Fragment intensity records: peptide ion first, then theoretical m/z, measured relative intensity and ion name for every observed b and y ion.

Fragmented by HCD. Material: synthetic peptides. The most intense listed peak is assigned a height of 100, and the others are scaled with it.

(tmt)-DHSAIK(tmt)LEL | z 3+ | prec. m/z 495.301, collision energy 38
132.102 8 y1
241.632 65 b2^2
261.145 3 y2
285.148 100 b3^2
320.666 68 b4^2
345.197 30 b1
377.208 11 b5^2
482.256 53 b2
555.837 67 b6^2
569.288 18 b3
612.379 6 b7^2
640.325 47 b4
676.901 6 b8^2
731.486 29 y4
753.409 5 b5
844.570 11 y5
915.608 4 y6

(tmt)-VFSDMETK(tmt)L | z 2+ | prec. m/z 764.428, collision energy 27
329.239 100 b1
476.307 35 b2
489.360 12 y2
563.339 14 b3
590.407 31 y3
678.366 89 b4
698.881 100 b8^2
719.450 12 y4
809.406 9 b5
850.491 74 y5
938.449 23 b6
965.518 11 y6
1039.497 7 b7
1052.550 19 y7
1199.618 54 y8

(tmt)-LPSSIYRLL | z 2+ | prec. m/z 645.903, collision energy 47
132.102 3 y1
245.186 9 y2
343.254 100 b1
401.287 10 y3
440.307 3 b2
523.813 4 b7^2
527.339 12 b3
564.350 10 y4
614.371 55 b4
677.434 3 y5
727.455 16 b5
764.466 6 y6
851.499 7 y7
890.518 5 b6
948.551 36 y8

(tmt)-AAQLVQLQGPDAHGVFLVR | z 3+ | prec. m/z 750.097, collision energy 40
175.119 17 y1
274.187 3 y2
301.207 12 b1
372.244 22 b2
387.271 4 y3
414.248 7 y7^2
449.767 2 y8^2
500.303 100 b3
534.340 8 y4
555.806 1 y10^2
584.317 1 y11^2
613.387 98 b4
633.408 4 y5
690.430 28 y6
712.456 45 b5
827.489 13 y7
840.514 30 b6
898.526 27 y8
953.598 5 b7
1013.553 5 y9
1081.657 1 b8
1110.605 9 y10
1167.627 16 y11
1295.686 3 y12
1408.770 3 y13

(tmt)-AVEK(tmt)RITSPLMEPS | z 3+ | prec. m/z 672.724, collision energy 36
106.050 6 y1
203.103 100 y2
301.207 7 b1
332.145 1 y3
400.276 2 b2
521.842 2 b5^2
529.318 3 b3
628.908 2 b7^2
672.424 4 b8^2
720.951 3 b9^2
777.493 20 b10^2
843.013 13 b11^2
907.534 14 b12^2

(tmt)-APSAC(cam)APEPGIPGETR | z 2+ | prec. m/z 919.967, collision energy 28
175.119 8 y1
276.167 39 y2
301.207 100 b1
485.292 6 b3
556.329 13 b4
559.283 43 y5
716.360 14 b5
769.867 31 y15^2
787.397 34 b6
826.442 78 y8
1013.492 59 b8
1052.537 42 y10
1123.574 11 y11
1280.651 35 b11
1283.605 14 y12
1354.642 6 y13
1538.727 60 y15
1563.767 9 b14

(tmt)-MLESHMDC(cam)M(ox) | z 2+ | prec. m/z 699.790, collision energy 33
166.053 10 y1
326.084 25 y2
361.211 5 b1
414.218 44 b5^2
441.111 5 y3
474.295 11 b2
479.738 11 b6^2
537.252 100 b7^2
617.267 18 b8^2
690.369 55 b4
827.428 26 b5
958.469 6 b6
1073.496 16 b7

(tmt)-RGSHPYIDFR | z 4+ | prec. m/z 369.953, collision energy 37
175.119 29 y1
193.639 2 b1^2
222.150 4 b2^2
223.133 3 b4^3
265.666 10 b3^2
322.187 100 y2
334.195 50 b4^2
382.722 7 b5^2
386.271 2 b1
437.214 12 y3
464.254 3 b6^2
530.325 19 b3
550.298 10 y4
667.384 6 b4
713.362 18 y5
810.414 1 y6

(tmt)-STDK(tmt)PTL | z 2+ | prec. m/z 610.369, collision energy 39
233.150 2 y2
317.202 15 b1
330.202 7 y3
418.250 8 b2
445.771 29 b4^2
494.297 5 b5^2
533.277 100 b3
544.821 14 b6^2
687.460 60 y4
802.487 5 y5
890.535 3 b4
903.535 10 y6

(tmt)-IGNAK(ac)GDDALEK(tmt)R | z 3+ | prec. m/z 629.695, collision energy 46
175.119 100 y1
266.692 32 y2^2
331.213 6 y3^2
343.254 43 b1
400.276 44 b2
423.274 57 y5^2
480.787 17 y6^2
514.319 57 b3
532.377 15 y2
585.356 41 b4
661.419 6 y3
755.461 12 b5
774.503 6 y4
845.541 17 y5
927.510 11 b7
960.568 6 y6
1042.537 21 b8
1132.616 14 y8

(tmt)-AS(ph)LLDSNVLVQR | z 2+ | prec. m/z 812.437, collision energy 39
175.119 74 y1
301.207 63 b1
303.178 19 y2
402.246 14 y3
468.206 5 b2
515.330 14 y4
581.290 4 b3
614.398 18 y5
694.374 9 b4
728.441 7 y6
809.401 6 b5
815.473 100 y7
930.500 35 y8
1010.476 5 b7
1043.584 15 y9
1109.544 4 b8
1156.668 17 y10